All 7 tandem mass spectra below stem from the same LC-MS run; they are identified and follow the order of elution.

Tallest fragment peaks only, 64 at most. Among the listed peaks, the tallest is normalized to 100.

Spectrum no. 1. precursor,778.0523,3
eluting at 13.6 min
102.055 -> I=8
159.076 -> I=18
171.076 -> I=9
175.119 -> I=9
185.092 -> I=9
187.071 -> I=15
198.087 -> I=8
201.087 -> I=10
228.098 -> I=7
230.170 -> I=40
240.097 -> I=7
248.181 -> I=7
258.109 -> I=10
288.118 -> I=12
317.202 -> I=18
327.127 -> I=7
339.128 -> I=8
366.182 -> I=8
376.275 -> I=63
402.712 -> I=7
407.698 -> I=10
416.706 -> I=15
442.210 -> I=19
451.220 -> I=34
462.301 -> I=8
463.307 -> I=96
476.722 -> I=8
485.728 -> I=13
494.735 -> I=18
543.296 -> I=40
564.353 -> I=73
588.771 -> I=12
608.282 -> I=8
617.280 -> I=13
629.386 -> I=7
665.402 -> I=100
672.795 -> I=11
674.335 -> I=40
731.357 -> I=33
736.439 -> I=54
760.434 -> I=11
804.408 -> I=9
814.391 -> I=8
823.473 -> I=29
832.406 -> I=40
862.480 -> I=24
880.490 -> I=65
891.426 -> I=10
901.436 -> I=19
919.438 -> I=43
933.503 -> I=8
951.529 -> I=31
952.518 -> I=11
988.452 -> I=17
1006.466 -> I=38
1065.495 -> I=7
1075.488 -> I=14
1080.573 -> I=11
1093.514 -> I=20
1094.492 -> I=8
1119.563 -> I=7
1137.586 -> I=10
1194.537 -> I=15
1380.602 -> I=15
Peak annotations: 376.275 [y1] | 463.307 [y2] | 564.353 [y3] | 665.402 [y4] | 736.439 [y5] | 823.473 [y6] | 880.490 [y7] | 951.529 [y8] | 1080.573 [y9] | 1137.586 [y10] | 317.202 [b1] | 543.296 [b3] | 674.335 [b4] | 731.357 [b5] | 832.406 [b6] | 919.438 [b7] | 1006.466 [b8] | 1194.537 [b10] | 1380.602 [b12] | 862.480 [y7-H2O] | 814.391 [b6-H2O] | 901.436 [b7-H2O] | 988.452 [b8-H2O] | 1075.488 [b9-H2O] | 804.408 [a6] | 159.076 [int(GT)] | 187.071 [int(GE)] | 201.087 [int(EA)] | 240.097 [int(GEA-H2O)] | 258.109 [int(GEA)] | 288.118 [int(TGE)] | 102.055 [immonium E] | 230.170 [whole tag]
Interpretation: [TMT6plex]-SPEMGTSSSTGEAGSATTSK[TMT6plex] as its M+1 isotope
Conf.: very strong, 99%
Competing matches: none
Share of listed intensity explained: 75%
From protein: E2F associated phosphoprotein (EAPP, A0A8V0XJI1)
Order taken from the database: P2-E3, S9-T10

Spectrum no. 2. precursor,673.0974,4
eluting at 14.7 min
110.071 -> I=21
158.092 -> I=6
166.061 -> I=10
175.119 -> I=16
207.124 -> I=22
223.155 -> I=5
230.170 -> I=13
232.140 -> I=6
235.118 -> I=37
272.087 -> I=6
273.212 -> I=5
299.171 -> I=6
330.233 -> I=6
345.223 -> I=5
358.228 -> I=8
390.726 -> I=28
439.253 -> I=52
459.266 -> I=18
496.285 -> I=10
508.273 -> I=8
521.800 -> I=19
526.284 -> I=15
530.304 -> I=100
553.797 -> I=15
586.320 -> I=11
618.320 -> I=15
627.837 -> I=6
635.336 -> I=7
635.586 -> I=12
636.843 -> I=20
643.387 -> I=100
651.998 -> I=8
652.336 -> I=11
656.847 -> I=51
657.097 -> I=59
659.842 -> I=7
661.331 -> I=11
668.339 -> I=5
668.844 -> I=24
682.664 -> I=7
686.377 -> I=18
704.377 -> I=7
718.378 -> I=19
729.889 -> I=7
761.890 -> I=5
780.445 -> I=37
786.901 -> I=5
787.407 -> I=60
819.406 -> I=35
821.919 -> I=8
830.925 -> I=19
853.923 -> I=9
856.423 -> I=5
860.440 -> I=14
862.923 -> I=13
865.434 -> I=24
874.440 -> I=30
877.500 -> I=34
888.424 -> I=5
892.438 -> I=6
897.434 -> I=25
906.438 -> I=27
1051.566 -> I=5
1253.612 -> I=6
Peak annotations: 175.119 [y1] | 232.140 [y2] | 345.223 [y3] | 459.266 [y4] | 530.304 [y5] | 643.387 [y6] | 780.445 [y7] | 390.726 [y7^2] | 877.500 [y8] | 439.253 [y8^2] | 1051.566 [y10] | 526.284 [y10^2] | 1253.612 [y12] | 358.228 [b1] | 496.285 [b4^2] | 553.797 [b5^2] | 618.320 [b6^2] | 668.844 [b7^2] | 718.378 [b8^2] | 761.890 [b9^2] | 819.406 [b10^2] | 862.923 [b11^2] | 906.438 [b12^2] | 682.664 [b14^3] | 158.092 [y1-NH3] | 659.842 [b7-H2O^2] | 853.923 [b11-H2O^2] | 897.434 [b12-H2O^2] | 330.233 [a1] | 656.847 [precursor-CH4SO^4] | 668.339 [precursor-H2O^4] | 207.124 [int(PH-CO)] | 235.118 [int(PH)] | 299.171 [int(IAN)] | 110.071 [immonium H] | 230.170 [whole tag] | 657.097 [precursor-CH4SO^4 iso1]
Interpretation: [TMT6plex]-QM[Oxidation]EK[TMT6plex]DETVSDSSPHIANIGR as its M+1 isotope
Conf.: very strong, 99%
Competing matches: none
Share of listed intensity explained: 72%
From protein: F-actin-capping protein subunit beta isoforms 1 and 2 (CAPZB, P14315)
Order taken from the database: M2-K4

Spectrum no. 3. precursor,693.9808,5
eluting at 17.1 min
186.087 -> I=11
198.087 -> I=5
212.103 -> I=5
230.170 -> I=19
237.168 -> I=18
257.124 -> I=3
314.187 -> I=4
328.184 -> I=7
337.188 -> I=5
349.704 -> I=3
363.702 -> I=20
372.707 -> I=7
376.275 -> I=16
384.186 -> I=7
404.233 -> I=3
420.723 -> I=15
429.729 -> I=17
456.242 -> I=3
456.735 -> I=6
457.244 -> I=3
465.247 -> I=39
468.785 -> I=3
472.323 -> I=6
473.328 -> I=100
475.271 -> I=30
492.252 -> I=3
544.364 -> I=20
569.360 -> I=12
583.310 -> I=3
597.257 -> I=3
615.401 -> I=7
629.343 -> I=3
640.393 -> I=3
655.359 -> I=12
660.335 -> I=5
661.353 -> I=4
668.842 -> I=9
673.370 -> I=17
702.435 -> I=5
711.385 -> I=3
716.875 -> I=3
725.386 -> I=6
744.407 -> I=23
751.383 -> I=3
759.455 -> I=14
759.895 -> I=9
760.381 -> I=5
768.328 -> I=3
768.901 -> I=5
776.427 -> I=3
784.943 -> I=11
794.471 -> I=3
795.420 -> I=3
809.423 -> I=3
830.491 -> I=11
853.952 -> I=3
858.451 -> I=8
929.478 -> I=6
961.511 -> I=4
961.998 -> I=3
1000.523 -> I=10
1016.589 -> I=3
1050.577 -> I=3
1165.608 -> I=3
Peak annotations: 376.275 [y1] | 473.328 [y2] | 237.168 [y2^2] | 544.364 [y3] | 615.401 [y4] | 702.435 [y5] | 759.455 [y6] | 830.491 [y7] | 1016.589 [y9] | 404.233 [b2] | 475.271 [b3] | 673.370 [b5] | 744.407 [b6] | 858.451 [b7] | 929.478 [b8] | 1000.523 [b9] | 784.943 [b12^2] | 655.359 [b5-H2O] | 776.427 [b12-NH3^2] | 186.087 [int(AN)] | 212.103 [int(PN)] | 257.124 [int(QQ)] | 384.186 [int(PTAN)] | 569.360 [int(PNK[TMT6plex])] | 597.257 [int(PQQQD)] | 640.393 [int(APNK[TMT6plex])] | 794.471 [int(PNK[TMT6plex]PQ)] | 230.170 [whole tag]
Interpretation: [TMT6plex]-SSAPTANAAPNK[TMT6plex]PQQQDGNLSVAGSAAPK[TMT6plex] as its M+1 isotope
Conf.: very strong, 99%
Competing matches: none
Share of listed intensity explained: 63%
From protein: Replication protein A 70 kDa DNA-binding subunit (RPA1, Q5ZJJ2)
Order taken from the database: S1-S2, P4-T5, P10-K12, P13-L20, S21-V22

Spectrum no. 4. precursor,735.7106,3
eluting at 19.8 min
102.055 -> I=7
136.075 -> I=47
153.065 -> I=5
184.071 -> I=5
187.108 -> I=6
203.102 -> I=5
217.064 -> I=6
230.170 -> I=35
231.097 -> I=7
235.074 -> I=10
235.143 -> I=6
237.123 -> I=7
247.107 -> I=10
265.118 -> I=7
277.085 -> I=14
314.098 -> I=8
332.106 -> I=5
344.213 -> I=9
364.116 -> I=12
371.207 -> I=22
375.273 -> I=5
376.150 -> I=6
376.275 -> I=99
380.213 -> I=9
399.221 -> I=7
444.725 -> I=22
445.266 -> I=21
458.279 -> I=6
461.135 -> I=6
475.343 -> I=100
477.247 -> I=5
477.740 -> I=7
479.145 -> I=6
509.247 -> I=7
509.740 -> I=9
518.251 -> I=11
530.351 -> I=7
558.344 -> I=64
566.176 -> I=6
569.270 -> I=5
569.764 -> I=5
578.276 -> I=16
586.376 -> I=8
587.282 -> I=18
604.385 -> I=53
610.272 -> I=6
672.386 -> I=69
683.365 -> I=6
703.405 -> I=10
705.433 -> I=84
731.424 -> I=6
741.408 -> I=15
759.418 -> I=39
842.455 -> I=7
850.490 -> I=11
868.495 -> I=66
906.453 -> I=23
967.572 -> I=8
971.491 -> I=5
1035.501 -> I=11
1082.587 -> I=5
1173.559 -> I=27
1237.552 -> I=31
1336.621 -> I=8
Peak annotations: 376.275 [y1] | 475.343 [y2] | 604.385 [y3] | 705.433 [y4] | 868.495 [y5] | 967.572 [y6] | 1082.587 [y7] | 344.213 [b1] | 558.344 [b3] | 672.386 [b4] | 759.418 [b5] | 906.453 [b6] | 1035.501 [b7] | 1237.552 [b9] | 1336.621 [b10] | 586.376 [y3-H2O] | 850.490 [y5-H2O] | 741.408 [b5-H2O] | 842.455 [b6-CH4SO] | 971.491 [b7-CH4SO] | 1173.559 [b9-CH4SO] | 530.351 [a3] | 731.424 [a5] | 203.102 [int(TE-CO)] | 217.064 [int(SM[Oxidation]-H2O)] | 231.097 [int(TE)] | 235.074 [int(SM[Oxidation])] | 237.123 [int(YT-CO)] | 247.107 [int(YT-H2O)] | 265.118 [int(YT)] | 277.085 [int(M[Oxidation]E)] | 314.098 [int(ESD-H2O)] | 332.106 [int(ESD)] | 364.116 [int(SM[Oxidation]E)] | 479.145 [int(M[Oxidation]ESD)] | 102.055 [immonium E] | 136.075 [immonium Y] | 230.170 [whole tag]
Interpretation: [TMT6plex]-NTINSM[Oxidation]ESDVYTEVK[TMT6plex] as its M+1 isotope
Conf.: very strong, 99%
Competing matches: none
Share of listed intensity explained: 80%
From protein: Cytoskeleton associated protein 4 (A0A8V0YFA7)
Order taken from the database: T2-I3

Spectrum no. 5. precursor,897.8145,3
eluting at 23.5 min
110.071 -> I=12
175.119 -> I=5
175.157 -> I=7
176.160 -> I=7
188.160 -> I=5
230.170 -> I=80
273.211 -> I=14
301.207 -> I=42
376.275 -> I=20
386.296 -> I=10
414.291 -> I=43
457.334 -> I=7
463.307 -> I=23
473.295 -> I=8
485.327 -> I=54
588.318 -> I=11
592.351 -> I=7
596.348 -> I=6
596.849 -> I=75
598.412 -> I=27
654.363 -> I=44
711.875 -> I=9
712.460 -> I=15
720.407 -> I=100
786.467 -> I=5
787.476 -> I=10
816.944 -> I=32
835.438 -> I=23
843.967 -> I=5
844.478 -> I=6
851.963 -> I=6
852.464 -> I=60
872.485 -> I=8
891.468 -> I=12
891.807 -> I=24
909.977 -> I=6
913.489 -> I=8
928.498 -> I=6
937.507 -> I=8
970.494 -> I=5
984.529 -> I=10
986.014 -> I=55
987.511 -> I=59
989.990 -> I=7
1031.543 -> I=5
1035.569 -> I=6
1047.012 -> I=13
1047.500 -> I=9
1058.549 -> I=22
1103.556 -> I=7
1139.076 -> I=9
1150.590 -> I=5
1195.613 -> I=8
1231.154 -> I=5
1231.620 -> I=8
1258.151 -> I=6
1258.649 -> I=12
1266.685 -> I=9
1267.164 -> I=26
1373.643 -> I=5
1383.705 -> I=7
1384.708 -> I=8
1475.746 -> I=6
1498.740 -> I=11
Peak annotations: 376.275 [y1] | 463.307 [y2] | 592.351 [y3] | 720.407 [y5] | 835.438 [y6] | 596.849 [y7^2] | 654.363 [y8^2] | 711.875 [y9^2] | 816.944 [y11^2] | 852.464 [y12^2] | 909.977 [y13^2] | 989.990 [y14^2] | 1047.012 [y15^2] | 1103.556 [y16^2] | 1139.076 [y17^2] | 1195.613 [y18^2] | 301.207 [b1] | 414.291 [b2] | 485.327 [b3] | 598.412 [b4] | 712.460 [b5] | 872.485 [b6] | 987.511 [b7] | 1058.549 [b8] | 1383.705 [b11] | 1498.740 [b12] | 928.498 [b13^2] | 986.014 [b14^2] | 273.211 [a1] | 386.296 [a2] | 457.334 [a3] | 891.468 [precursor-H2O^3] | 891.807 [precursor-NH3^3] | 473.295 [int(DK[TMT6plex])] | 588.318 [int(DDK[TMT6plex])] | 230.170 [whole tag] | 1384.708 [b11 iso1]
Interpretation: [TMT6plex]-ALALNC[Carbamidomethyl]DAPLDDK[TMT6plex]N[Deamidated]GAESK[TMT6plex] as its M+1 isotope
Conf.: strong, 90%
Competing matches: none
Share of listed intensity explained: 83%
From protein: E3 ubiquitin-protein ligase UHRF (UHRF2, A0A8V0YPN2)
Order taken from the database: P9-L10, G15-A16

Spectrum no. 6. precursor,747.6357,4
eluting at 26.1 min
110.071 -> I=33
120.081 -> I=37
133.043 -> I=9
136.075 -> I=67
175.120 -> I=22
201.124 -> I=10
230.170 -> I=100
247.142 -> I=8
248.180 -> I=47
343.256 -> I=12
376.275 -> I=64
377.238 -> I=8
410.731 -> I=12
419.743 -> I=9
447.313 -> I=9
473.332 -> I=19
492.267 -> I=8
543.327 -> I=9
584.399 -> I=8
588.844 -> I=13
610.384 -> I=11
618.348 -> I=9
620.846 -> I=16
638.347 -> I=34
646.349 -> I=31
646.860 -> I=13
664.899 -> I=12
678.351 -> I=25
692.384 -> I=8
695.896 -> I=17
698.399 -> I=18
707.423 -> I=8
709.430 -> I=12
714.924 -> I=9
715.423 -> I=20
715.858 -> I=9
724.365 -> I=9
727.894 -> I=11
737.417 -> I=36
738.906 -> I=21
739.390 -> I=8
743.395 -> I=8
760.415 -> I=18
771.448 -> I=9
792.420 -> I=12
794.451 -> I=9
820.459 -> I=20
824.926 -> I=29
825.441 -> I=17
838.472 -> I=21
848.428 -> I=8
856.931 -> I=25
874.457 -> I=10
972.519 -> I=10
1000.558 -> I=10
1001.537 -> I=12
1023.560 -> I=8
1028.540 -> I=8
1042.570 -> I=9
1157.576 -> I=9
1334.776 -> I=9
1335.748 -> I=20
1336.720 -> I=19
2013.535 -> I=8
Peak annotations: 376.275 [y1] | 610.384 [y3] | 620.846 [y9^2] | 678.351 [y10^2] | 727.894 [y11^2] | 792.420 [y12^2] | 856.931 [y13^2] | 638.347 [b4] | 737.417 [b5] | 838.472 [b6] | 1001.537 [b7] | 588.844 [y9-CH4SO^2] | 760.415 [y12-CH4SO^2] | 848.428 [y13-NH3^2] | 820.459 [b6-H2O] | 1157.576 [b9-H2O] | 110.071 [immonium H] | 120.081 [immonium F] | 136.075 [immonium Y] | 230.170 [whole tag]
Interpretation: [TMT6plex]-GFGFVTYSSVEEVDAAM[Oxidation]NARPHK[TMT6plex] as its M+1 isotope
Conf.: very strong, 98%
Competing matches: none
Share of listed intensity explained: 50%
Order taken from the database: G1-F4, S8-V10, A15-R20, P21-H22

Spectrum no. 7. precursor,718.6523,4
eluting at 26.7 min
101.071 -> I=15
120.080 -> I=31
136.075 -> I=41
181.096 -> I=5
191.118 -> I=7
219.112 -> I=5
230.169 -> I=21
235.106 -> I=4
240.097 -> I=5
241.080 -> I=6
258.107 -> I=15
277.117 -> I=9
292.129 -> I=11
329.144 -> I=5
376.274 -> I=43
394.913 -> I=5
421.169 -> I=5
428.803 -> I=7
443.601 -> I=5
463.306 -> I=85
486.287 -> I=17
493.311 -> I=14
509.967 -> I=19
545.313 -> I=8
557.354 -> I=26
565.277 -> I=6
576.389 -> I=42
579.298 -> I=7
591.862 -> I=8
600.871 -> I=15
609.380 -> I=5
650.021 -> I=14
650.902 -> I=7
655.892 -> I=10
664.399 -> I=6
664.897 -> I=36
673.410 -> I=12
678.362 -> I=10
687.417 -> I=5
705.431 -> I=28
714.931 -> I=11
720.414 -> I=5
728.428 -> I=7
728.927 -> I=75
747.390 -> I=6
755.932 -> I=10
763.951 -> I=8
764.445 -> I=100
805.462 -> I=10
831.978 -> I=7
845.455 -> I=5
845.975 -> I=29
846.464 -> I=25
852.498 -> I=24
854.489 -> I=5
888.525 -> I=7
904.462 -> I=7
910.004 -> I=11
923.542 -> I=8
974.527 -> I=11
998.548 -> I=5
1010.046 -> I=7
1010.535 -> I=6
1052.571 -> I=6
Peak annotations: 376.274 [y1] | 463.306 [y2] | 576.389 [y3] | 705.431 [y4] | 852.498 [y5] | 923.542 [y6] | 1052.571 [y7] | 428.803 [b4^2] | 557.354 [b6^2] | 600.871 [b7^2] | 664.897 [b8^2] | 728.927 [b9^2] | 764.445 [b10^2] | 845.975 [b11^2] | 910.004 [b12^2] | 974.527 [b13^2] | 1010.046 [b14^2] | 687.417 [y4-H2O] | 591.862 [b7-H2O^2] | 655.892 [b8-H2O^2] | 720.414 [b9-NH3^2] | 755.932 [b10-NH3^2] | 191.118 [int(AF-CO)] | 219.112 [int(AF)] | 235.106 [int(AY)] | 240.097 [int(EQ-H2O)] | 258.107 [int(EQ)] | 277.117 [int(FE)] | 292.129 [int(YQ)] | 329.144 [int(QEA)] | 421.169 [int(YQE)] | 101.071 [immonium Q] | 120.080 [immonium F] | 136.075 [immonium Y] | 230.169 [whole tag]
Interpretation: [TMT6plex]-K[TMT6plex]GIVEQSQQAYQEAFEISK[TMT6plex] as its M+1 isotope
Conf.: very strong, 99%
Competing matches: none
Share of listed intensity explained: 75%
From protein: 14-3-3 protein zeta (YWHAZ, Q5ZKC9)
Order taken from the database: K1-V4, E5-Q6

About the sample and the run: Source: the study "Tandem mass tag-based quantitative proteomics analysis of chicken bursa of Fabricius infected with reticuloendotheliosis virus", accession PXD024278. Species of origin: Gallus gallus. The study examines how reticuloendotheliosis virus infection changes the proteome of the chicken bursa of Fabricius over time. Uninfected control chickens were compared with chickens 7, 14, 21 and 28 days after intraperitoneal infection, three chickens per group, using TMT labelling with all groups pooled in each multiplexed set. The sample: strain: specific-pathogen-free chicken; material: bursa of Fabricius; fraction: 5. The digestion used trypsin. MS/MS on Q Exactive Plus, fragmentation by HCD.